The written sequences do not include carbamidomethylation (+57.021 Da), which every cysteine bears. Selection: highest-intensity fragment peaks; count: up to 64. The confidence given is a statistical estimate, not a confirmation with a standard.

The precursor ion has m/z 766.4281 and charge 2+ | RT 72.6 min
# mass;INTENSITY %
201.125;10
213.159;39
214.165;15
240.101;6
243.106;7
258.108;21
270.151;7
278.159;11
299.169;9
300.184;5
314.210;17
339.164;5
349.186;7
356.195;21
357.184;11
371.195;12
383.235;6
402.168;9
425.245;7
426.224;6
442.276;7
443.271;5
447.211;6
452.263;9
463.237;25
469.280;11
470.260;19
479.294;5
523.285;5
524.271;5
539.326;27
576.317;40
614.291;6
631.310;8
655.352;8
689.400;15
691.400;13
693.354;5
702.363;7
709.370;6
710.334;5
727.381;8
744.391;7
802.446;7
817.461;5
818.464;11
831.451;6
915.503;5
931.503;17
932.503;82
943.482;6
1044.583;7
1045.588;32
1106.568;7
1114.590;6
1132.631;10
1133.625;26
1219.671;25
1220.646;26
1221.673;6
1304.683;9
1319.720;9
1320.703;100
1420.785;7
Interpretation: IVTSSINQIINAMK
Confidence: near certain, 99%
PTMs: none | Monoisotopic mass: 1530.8440 Da | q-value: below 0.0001 | Observed mass: 1530.842 Da
Peak labels: 576.32 is y5; 213.16 is b2; 463.24 is y4; 356.20 is int(INQ); 470.26 is b5-H2O; 314.21 is b3; 931.50 is y8; 689.40 is y6; 278.16 is y2; 469.28 is int(INQI); 1319.72 is y12; 299.17 is int(INA); 1044.58 is y9; 349.19 is y3; 383.24 is b4-H2O; 1114.59 is y10-NH3; 817.46 is y7

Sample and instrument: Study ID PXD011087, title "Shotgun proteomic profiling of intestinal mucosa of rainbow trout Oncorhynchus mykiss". The material is from Oncorhynchus mykiss. Sample conditions: material: posterior intestinal mucosa; treatment: mock exposure (sterile tryptic soya broth); time: 3 days post exposure; extract: FASP tryptic digest. Cleavage enzyme: trypsin. Mass spectrometer used: TripleTOF 5600.